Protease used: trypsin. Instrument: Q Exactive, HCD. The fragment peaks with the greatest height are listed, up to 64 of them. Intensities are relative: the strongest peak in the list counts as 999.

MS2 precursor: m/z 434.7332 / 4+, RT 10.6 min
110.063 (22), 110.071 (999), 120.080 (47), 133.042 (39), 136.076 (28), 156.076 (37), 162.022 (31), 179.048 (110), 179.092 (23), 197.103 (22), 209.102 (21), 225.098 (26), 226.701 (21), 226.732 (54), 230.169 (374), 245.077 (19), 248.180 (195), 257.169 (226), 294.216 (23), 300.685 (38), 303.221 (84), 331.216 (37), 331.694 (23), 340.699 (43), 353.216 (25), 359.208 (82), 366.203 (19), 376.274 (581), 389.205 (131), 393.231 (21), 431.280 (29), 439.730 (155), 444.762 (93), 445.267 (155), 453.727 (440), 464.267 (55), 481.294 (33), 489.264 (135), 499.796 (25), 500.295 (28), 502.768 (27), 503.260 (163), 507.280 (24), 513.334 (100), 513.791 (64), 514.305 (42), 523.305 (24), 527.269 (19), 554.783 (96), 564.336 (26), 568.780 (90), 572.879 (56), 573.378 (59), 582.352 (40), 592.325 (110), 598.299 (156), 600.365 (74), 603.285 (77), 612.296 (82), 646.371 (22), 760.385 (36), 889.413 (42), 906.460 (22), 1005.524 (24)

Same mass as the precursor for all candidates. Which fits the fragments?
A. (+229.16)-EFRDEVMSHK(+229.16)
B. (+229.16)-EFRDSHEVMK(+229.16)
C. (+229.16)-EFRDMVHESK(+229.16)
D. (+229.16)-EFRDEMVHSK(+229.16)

(+229.16)-EFRDEVMSHK(+229.16), choice A. b and y ion matches: 15 for A, 4 for B, 4 for C and 9 for D.

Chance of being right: 0.99
Interpreted peaks:
y1	376.274
y2	513.334
y2^2+	257.169
y3	600.365
y3^2+	300.685
y4^2+	366.203
b1	359.208
b3^2+	331.694
b4^2+	389.205
b5	906.460
b5^2+	453.727
b6	1005.524
b6^2+	503.260
b7^2+	568.780
b8^2+	612.296
y3-H2O	582.352
b4-NH3	760.385
b5-NH3	889.413
b8-H2O^2+	603.285
a1	331.216
internal SH-CO	197.103
internal SH	225.098
internal DE	245.077
H immonium	110.071
F immonium	120.080
intact tag	230.169